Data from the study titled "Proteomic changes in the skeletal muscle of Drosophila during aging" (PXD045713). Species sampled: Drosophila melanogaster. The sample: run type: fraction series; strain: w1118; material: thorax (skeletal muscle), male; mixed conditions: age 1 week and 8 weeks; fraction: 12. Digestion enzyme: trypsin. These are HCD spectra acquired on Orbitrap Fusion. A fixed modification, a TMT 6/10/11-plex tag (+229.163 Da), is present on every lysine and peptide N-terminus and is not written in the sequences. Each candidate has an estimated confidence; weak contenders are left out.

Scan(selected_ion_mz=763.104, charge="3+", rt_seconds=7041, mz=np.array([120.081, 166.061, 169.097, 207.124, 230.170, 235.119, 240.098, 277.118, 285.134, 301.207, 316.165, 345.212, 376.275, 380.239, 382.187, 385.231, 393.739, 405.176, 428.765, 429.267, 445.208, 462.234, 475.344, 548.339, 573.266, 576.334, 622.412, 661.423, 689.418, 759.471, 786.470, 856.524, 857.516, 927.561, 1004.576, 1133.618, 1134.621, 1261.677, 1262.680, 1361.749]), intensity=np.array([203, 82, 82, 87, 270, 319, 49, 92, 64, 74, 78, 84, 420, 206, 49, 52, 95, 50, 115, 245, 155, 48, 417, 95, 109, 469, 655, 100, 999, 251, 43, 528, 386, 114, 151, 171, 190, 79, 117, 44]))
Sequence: AQFLPAFEQVAPHFVK, probability 99%
Monoisotopic mass: 2286.2931 Da; Share of listed intensity explained: 94%; Protein: FI07923p (Karybeta3, Q9VN44)
Peak annotations: y1+ = 376.28, y2+ = 475.34, y3+ = 622.41, y4+ = 759.47, y4++ = 380.24, y5+ = 856.52, y5++ = 428.77, y6+ = 927.56, b1+ = 301.21, b2+ = 429.27, b3+ = 576.33, b4+ = 689.42, b5+ = 786.47, b6+ = 857.52, b7+ = 1004.58, b8+ = 1133.62, b9+ = 1261.68, a3+ = 548.34, a4+ = 661.42, int. PA = 169.10, int. PH-CO = 207.12, int. PH = 235.12, int. FE = 277.12, int. HF = 285.13, int. PAF = 316.17, int. PHF = 382.19, int. FEQ = 405.18, int. PAFE = 445.21, int. PAFEQ = 573.27, imm F = 120.08, cleaved tag = 230.17, b8+ iso1 = 1134.62, b9+ iso1 = 1262.68